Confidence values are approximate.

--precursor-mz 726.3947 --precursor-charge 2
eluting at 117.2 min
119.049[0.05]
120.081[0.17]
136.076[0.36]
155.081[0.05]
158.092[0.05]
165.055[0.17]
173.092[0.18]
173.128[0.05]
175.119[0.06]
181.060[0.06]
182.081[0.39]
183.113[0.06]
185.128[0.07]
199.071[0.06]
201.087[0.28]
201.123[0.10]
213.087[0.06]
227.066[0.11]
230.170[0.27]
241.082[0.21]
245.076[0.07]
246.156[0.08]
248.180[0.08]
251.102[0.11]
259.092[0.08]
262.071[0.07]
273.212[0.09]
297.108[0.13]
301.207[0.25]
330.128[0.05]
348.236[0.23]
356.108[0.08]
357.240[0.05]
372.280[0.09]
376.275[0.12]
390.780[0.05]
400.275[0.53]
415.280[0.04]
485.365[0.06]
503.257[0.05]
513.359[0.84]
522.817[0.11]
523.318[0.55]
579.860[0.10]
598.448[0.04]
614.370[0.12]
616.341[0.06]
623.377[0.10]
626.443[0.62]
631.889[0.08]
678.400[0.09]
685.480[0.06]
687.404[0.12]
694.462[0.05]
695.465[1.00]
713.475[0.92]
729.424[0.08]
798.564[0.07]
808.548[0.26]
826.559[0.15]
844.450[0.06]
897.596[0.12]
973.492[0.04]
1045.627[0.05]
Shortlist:
#1 (+229.16)-AVLLSLAEEDY (confidence 99%)
Chemical formula: C63[13C]4H107N12[15N]O22
Monoisotopic mass: 1450.7758 Da
Share of listed intensity explained: 69%
Bond coverage: 9 of 10
From protein: phosphorylase kinase (PHKG1, F6U196)
Protein's organism: Equus caballus
Precursor neutral mass: 1450.775 Da
Marked peaks: immonium Y = 136.08, int(AE-CO) = 173.09, int(LS-CO) = 173.13, y(1) = 182.08, int(LS-H2O) = 183.11, int(LA) = 185.13, int(AE) = 201.09, int(LS) = 201.12, int(ED-H2O) = 227.07, intact tag = 230.17, int(EE-H2O) = 241.08, int(ED) = 245.08, int(EE) = 259.09, a(1) = 273.21, y(2) = 297.11, b(1) = 301.21, int(AEE) = 330.13, a(2) = 372.28, b(2) = 400.28, a(3) = 485.37, b(3) = 513.36, a(4) = 598.45, b(4) = 626.44, a(5) = 685.48, b(5)-H2O = 695.47, b(5) = 713.48, a(6) = 798.56, b(6)-H2O = 808.55, b(6) = 826.56, b(7) = 897.60
Probable co-eluting peptide: (+229.16)-K(+229.16)LETDISQLQGEMEDILQEAR [z=4] - y(1) = 175.12, y(2) = 246.16, y(4) = 503.26, y(5) = 616.34, y(6) = 729.42, y(7) = 844.45, y(8) = 973.49, b(5) = 1045.63

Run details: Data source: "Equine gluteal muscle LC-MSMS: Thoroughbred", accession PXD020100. Taxonomy: Equus caballus. Sample details: strain: Thoroughbred; material: gluteus medius muscle; mixed groups: 5 RER-susceptible and 5 control horses in one TMT11 multiplex. Peptides were generated by digestion with trypsin. Mass spectrometer used: Q Exactive HF.